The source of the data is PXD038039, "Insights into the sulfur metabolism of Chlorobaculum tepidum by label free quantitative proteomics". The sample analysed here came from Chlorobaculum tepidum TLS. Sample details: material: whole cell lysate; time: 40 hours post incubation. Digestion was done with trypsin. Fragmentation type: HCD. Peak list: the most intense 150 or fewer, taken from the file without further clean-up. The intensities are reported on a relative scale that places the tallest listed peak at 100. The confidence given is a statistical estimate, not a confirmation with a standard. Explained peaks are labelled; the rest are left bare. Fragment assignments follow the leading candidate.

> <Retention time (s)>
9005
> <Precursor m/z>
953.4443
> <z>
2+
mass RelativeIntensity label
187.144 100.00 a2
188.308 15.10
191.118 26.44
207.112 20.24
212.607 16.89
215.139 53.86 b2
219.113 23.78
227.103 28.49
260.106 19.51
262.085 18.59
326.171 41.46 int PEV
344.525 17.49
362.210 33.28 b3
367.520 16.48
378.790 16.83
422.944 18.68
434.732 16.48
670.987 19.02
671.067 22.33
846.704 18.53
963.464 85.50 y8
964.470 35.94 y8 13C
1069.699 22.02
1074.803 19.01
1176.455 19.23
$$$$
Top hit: TIFAYESMPEVMQMTK (0.60); or none of these (0.40)
Observed mass: 1904.874 Da